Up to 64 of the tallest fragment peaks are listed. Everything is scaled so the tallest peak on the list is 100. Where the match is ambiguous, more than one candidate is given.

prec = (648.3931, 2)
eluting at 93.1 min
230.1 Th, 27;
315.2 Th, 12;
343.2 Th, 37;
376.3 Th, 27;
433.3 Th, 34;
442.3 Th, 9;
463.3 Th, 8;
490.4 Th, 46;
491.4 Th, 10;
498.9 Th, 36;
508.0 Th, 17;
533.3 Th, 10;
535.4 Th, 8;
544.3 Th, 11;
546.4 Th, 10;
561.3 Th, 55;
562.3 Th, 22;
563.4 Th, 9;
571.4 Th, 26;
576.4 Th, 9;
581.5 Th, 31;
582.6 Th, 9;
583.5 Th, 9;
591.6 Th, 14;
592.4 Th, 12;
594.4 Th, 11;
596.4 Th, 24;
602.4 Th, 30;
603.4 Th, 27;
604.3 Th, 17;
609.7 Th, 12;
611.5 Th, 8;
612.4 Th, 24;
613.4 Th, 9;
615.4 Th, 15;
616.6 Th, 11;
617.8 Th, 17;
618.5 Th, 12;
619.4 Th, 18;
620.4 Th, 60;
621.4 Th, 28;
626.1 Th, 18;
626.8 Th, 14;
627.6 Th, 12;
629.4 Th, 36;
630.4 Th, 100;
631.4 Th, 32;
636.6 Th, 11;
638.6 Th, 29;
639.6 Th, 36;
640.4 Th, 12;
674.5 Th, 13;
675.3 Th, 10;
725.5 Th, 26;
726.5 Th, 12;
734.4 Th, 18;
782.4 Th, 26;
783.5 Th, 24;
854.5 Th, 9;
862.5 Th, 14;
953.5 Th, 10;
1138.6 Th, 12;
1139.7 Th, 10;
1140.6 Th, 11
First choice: [+229.1629]-LFADMLK[+229.1629]
Reliability: 80%
Peak labels: 620.4: y3 | 561.3: b3 | 490.4: b2 | 343.2: b1 | 639.6: precursor-H2O^2+ | 602.4: y3-H2O | 621.4: y3 isotope | 376.3: y1 | 562.3: b3 isotope | 315.2: a1 | 533.3: a3 | 491.4: b2 isotope | 953.5: y6

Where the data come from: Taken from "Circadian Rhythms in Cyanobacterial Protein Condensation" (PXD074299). Sample origin: Synechococcus elongatus PCC 7942 = FACHB-805. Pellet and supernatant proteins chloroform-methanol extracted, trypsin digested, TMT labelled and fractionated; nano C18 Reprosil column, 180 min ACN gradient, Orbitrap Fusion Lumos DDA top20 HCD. Peptides were generated by digestion with trypsin. Acquisition: CID on Orbitrap Fusion Lumos. Low-resolution MS/MS; allow 0.5 m/z on fragment masses.